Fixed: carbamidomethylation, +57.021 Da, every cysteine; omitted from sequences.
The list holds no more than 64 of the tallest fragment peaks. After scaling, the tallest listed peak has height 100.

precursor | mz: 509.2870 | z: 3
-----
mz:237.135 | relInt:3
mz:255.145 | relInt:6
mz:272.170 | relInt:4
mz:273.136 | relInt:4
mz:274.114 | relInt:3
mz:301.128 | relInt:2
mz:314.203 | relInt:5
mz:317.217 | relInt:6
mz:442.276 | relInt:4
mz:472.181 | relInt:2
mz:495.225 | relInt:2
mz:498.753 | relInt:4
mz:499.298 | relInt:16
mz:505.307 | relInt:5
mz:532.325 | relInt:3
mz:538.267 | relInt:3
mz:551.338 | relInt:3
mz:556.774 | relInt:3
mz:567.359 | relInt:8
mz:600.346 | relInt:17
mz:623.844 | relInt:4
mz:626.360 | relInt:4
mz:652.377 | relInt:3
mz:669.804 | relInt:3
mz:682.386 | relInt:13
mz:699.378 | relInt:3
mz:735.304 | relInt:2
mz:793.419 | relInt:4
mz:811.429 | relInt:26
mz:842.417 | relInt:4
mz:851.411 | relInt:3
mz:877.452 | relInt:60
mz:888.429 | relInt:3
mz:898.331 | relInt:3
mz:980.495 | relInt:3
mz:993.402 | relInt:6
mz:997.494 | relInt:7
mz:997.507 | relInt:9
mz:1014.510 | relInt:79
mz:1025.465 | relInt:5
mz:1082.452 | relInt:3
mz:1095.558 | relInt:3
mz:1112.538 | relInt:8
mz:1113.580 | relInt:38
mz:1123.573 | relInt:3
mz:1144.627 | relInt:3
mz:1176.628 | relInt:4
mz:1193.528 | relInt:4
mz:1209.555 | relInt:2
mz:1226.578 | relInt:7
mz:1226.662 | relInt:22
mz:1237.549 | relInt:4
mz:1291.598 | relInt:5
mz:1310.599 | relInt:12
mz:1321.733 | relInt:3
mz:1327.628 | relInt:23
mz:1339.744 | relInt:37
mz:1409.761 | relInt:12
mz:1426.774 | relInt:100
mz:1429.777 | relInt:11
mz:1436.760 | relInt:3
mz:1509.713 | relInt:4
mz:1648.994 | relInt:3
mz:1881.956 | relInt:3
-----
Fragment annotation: {"1426.774": "y13", "1014.510": "y9", "877.452": "y8", "1113.580": "y10", "1339.744": "y12", "1226.662": "y11", "600.346": "y6", "499.298": "y5", "1409.761": "y13-NH3", "255.145": "y2-NH3", "442.276": "y4", "273.136": "internal HY-CO", "498.753": "y9-H2O++", "272.170": "y2", "237.135": "internal VH", "1321.733": "y12-H2O", "1095.558": "y10-H2O", "301.128": "internal HY"}
What it could be: {"VSLLVHYNTGGIPR": 0.99}
Elemental formula: C69H112N20O19 | Bond coverage: 10 of 13 | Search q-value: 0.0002 | Species: Mus musculus | Order not fixed by the main ion series: Y7-N8, G11-I12, P13-R14

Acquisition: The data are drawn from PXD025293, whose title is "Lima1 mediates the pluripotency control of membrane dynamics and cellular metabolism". Sample species: Mus musculus. Experimental condition: treatment: proximity-dependent biotinylation of Lima1 interactors; extract: anti-biotin antibody enrichment of biotinylated peptides. The peptides result from digestion with trypsin. Spectra were acquired on timsTOF Pro. Processing: isotope clusters collapsed and converted to charge 1; other peaks left as measured.